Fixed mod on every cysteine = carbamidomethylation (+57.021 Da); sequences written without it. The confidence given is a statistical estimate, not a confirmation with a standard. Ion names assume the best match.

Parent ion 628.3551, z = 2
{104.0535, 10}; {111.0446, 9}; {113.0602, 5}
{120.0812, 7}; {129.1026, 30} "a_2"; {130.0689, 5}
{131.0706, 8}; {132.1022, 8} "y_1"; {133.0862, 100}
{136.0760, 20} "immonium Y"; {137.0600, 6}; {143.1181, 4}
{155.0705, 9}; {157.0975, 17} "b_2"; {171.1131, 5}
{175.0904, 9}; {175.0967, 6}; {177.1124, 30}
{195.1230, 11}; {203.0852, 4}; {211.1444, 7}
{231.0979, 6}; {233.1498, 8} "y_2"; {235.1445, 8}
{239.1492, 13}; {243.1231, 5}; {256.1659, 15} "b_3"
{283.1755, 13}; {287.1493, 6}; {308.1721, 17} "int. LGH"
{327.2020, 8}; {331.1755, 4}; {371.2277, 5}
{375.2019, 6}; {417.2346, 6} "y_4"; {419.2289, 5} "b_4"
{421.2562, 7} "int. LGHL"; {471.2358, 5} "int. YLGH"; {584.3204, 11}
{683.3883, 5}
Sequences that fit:
1. GVVYLGHLPSTL	almost certain, 99%
Mods: none | Chemical formula: C59H94N14O16 | Theoretical neutral mass: 1254.6972 Da | Precursor mass error: -1.3 ppm | Intensity explained: 30% | Bond coverage: 6 of 11 | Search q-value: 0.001 | Protein: MKI67 FHA domain-interacting nucleolar phosphoprotein (Nifk, Q91VE6) | Location: 47-58 | Taxon: Mus musculus | Observed mass: 1254.696 Da

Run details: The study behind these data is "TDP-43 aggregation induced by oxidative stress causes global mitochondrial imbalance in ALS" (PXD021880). Organism(s): Mus musculus. Protein cleavage by trypsin. The mass spectrometer was Q Exactive HF. These are deconvoluted peaks, so an ion of higher charge, the precursor included, can appear at its 1+ m/z.